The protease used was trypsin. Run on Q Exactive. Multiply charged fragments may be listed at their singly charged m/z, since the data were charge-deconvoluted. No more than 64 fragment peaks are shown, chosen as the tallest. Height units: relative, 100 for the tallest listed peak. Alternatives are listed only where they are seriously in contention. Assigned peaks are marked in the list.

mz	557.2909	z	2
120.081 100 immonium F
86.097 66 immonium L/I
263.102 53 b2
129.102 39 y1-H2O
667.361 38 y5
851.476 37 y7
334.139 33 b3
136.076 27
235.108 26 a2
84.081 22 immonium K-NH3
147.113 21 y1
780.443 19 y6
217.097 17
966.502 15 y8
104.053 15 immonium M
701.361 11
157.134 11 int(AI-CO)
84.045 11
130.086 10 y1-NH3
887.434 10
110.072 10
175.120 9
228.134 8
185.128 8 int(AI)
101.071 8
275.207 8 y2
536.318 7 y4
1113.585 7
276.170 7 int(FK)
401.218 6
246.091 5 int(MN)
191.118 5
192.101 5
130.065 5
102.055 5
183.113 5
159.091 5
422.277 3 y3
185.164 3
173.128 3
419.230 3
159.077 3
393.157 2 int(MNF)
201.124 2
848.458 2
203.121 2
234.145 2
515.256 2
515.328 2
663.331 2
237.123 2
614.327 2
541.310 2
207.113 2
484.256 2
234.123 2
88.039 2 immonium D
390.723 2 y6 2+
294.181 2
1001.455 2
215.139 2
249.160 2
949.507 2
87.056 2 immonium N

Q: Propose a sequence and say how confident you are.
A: FDAIMNFKK, probability 0.99

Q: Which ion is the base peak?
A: The peak at m/z 120.081 belongs to immonium F, i.e. the immonium ion of phenylalanine.

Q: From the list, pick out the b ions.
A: b2 and b3.

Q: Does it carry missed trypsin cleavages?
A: After K8; 1 in total.